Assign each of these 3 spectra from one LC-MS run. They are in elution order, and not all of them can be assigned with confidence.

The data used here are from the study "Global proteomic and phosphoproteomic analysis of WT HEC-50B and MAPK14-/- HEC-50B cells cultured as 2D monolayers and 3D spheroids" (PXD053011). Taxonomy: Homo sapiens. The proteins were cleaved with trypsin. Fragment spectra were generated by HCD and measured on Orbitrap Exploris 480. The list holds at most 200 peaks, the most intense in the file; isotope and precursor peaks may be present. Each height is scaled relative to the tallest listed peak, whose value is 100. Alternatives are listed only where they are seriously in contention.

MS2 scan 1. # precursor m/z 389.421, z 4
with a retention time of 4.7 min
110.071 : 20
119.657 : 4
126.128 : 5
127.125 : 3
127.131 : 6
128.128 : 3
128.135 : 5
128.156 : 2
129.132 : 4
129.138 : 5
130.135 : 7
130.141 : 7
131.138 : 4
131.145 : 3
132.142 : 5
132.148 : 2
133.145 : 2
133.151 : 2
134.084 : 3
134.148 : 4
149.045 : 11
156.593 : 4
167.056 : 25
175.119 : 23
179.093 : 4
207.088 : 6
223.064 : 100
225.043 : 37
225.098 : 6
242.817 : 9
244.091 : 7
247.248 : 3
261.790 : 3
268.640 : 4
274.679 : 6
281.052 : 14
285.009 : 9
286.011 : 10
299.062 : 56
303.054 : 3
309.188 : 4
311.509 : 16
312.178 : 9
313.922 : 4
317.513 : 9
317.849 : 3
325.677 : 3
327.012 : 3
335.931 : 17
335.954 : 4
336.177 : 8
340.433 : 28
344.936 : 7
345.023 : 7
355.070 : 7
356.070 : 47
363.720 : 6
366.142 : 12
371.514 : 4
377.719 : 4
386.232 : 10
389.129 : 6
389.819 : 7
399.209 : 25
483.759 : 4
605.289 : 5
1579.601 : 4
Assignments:
175.12: y1 +R
312.18: y2 +H
156.59: y2^2+
399.21: y3 +S
268.64: y4^2+ +H
274.68: b2^2+ +[+304.2071]-SR
605.29: y5-H3PO4
309.19: b3-H3PO4^2+
377.72: b4-H3PO4^2+
110.07: imm(H)
126.13: reporter
127.13: reporter
127.13: reporter
128.13: reporter
128.14: reporter
129.13: reporter
129.14: reporter
130.14: reporter
130.14: reporter
131.14: reporter
131.15: reporter
132.14: reporter
132.15: reporter
133.15: reporter
133.15: reporter
134.15: reporter
Proposed sequence: [+304.2071]-SRS[+79.9663]HS[+79.9663]HSHR
ID confidence: leaning
Other candidates: [+304.2071]-S[+79.9663]RSHS[+79.9663]HSHR (doubtful)
The peaks do not settle the modification site.

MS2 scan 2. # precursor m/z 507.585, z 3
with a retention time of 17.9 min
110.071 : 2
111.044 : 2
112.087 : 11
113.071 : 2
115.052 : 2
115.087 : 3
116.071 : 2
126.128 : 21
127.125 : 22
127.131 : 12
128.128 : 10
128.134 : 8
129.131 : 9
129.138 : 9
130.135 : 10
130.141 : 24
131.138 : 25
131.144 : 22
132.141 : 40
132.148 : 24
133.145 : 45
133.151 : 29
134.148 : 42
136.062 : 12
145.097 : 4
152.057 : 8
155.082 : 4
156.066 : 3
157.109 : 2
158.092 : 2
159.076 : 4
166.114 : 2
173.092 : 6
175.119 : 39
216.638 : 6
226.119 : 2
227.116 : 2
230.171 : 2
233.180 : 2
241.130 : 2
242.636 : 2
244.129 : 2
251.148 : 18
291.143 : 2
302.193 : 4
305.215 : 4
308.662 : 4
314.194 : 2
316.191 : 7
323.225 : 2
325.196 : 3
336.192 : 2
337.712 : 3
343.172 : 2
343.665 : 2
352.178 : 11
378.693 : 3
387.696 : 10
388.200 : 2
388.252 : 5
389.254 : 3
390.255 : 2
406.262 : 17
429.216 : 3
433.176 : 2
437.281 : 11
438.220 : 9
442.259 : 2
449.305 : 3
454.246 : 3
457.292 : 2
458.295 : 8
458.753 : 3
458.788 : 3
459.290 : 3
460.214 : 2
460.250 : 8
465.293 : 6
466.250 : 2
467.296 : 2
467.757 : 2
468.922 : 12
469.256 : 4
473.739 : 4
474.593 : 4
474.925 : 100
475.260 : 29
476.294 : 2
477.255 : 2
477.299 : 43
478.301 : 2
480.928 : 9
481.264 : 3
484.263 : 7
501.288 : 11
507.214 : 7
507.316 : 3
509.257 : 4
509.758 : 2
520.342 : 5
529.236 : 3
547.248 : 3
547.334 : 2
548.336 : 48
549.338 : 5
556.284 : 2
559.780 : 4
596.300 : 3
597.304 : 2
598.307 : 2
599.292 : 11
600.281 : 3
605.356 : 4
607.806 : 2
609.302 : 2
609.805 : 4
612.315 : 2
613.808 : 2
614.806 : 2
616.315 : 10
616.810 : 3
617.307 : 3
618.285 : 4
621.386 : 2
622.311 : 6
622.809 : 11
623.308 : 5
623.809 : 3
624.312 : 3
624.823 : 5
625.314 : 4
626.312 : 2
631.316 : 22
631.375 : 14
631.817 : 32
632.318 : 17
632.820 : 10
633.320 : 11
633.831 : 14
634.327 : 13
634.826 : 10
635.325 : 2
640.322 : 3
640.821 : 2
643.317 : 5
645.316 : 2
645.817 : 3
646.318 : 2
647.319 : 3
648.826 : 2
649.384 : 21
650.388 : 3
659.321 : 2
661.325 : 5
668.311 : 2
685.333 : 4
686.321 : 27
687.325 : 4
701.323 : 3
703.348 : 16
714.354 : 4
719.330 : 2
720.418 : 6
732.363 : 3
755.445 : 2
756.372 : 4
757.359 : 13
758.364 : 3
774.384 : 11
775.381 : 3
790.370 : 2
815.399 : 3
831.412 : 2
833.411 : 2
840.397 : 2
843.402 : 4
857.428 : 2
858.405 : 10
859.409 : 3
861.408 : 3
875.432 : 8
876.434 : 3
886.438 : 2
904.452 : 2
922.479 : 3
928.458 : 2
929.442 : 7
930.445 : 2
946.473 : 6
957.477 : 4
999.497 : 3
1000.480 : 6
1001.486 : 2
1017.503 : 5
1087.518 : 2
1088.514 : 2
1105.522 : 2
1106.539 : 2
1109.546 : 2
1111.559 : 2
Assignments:
175.12: y1 +R
166.11: y2^2+ +R
216.64: y3^2+ +T
406.26: b1 +[+304.2071]-T
477.30: b2 +A
548.34: b3 +A
649.38: b4 +T
720.42: b5 +A
922.48: b7 +SD
157.11: y1-H2O
158.09: y1-NH3
314.19: y2-NH3
501.29: y4-H3PO4
251.15: y4-H3PO4^2+
616.32: y5-H3PO4
308.66: y5-H3PO4^2+
703.35: y6-H3PO4
352.18: y6-H3PO4^2+
774.38: y7-H3PO4
387.70: y7-H3PO4^2+
875.43: y8-H3PO4
438.22: y8-H3PO4^2+
946.47: y9-H3PO4
473.74: y9-H3PO4^2+
1017.50: y10-H3PO4
509.26: y10-H3PO4^2+
631.38: b4-H2O
624.82: b10-H3PO4^2+
449.31: a2
520.34: a3
621.39: a4
474.93: precursor-H3PO4^3+
145.10: int. AT-CO
155.08: int. AT-H2O
159.08: int. AS
173.09: int. AT
226.12: int. AAT-H2O
244.13: int. AAT
112.09: imm(R-NH3)
305.22: tag ion
126.13: reporter
127.13: reporter
127.13: reporter
128.13: reporter
128.13: reporter
129.13: reporter
129.14: reporter
130.14: reporter
130.14: reporter
131.14: reporter
131.14: reporter
132.14: reporter
132.15: reporter
133.15: reporter
133.15: reporter
134.15: reporter
388.20: y7-H3PO4^2+ isotope
475.26: precursor-H3PO4^3+ isotope
478.30: b2 isotope
509.76: y10-H3PO4^2+ isotope
549.34: b3 isotope
650.39: b4 isotope
775.38: y7-H3PO4 isotope
876.43: y8-H3PO4 isotope
Proposed sequence: [+304.2071]-TAATASDS[+79.9663]TRR
ID confidence: fairly confident
Other candidates: [+304.2071]-TAATASDST[+79.9663]RR (doubtful)
The peaks do not settle the modification site.
Modifications: a TMTpro tag on the N-terminus and phosphorylation on S8; Formula: C51[13C]7H103N18[15N]2O25P; Stretches of unproven order: S6-D7

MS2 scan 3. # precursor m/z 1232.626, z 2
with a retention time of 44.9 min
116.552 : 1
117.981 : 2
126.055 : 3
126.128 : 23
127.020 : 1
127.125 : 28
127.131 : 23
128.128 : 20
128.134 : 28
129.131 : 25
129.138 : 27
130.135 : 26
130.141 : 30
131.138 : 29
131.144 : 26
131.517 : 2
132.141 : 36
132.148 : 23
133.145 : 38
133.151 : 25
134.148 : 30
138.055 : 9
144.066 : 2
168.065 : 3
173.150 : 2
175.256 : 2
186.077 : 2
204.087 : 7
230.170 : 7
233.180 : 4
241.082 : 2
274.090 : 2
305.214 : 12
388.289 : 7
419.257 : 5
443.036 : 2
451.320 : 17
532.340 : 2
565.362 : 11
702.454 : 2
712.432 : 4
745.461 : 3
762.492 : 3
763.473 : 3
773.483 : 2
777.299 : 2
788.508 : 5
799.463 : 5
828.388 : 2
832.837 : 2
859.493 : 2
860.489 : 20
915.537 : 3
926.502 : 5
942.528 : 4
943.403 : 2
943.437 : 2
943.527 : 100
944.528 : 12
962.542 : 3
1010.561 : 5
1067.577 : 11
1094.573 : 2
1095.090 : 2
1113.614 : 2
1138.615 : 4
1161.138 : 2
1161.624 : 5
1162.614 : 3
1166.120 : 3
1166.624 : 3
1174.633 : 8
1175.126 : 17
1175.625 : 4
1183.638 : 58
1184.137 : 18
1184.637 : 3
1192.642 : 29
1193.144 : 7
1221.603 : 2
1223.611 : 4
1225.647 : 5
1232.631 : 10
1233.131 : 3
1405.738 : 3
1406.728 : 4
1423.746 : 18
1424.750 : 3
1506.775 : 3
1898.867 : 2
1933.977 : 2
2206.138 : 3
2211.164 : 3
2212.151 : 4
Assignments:
451.32: y1 +K[+304.2071]
565.36: y2 +N
712.43: y3 +F
799.46: y4 +S
1010.56: y6 +PN
1067.58: y7 +G
1138.62: y8 +A
1225.65: y9 +S
1423.75: y11 +PT
419.26: b1 +[+304.2071]-N
532.34: b2 +I
745.46: b4 +GR
860.49: b5 +D
1405.74: y11-H2O
1406.73: y11-NH3
1506.78: y12-H3PO4
943.53: b6-H3PO4
1221.60: b8-H2O
1183.64: precursor-H3PO4^2+
1223.61: precursor-H2O^2+
1232.63: precursor^2+
305.21: tag ion
126.13: reporter
127.13: reporter
127.13: reporter
128.13: reporter
128.13: reporter
129.13: reporter
129.14: reporter
130.14: reporter
130.14: reporter
131.14: reporter
131.14: reporter
132.14: reporter
132.15: reporter
133.15: reporter
133.15: reporter
134.15: reporter
944.53: b6-H3PO4 isotope
1184.14: precursor-H3PO4^2+ isotope
1184.64: precursor-H3PO4^2+ 2nd isotope
1233.13: precursor^2+ isotope
1424.75: y11 isotope
Proposed sequence: [+304.2071]-NIGRDT[+79.9663]PTSAGPNSFNK[+304.2071]
ID confidence: confident
Modifications: a TMTpro tag on the N-terminus, phosphorylation on T6 and a TMTpro tag on K17; Formula: C90[13C]14H169N26[15N]4O36P; Stretches of unproven order: G3-R4, P7-T8, P12-N13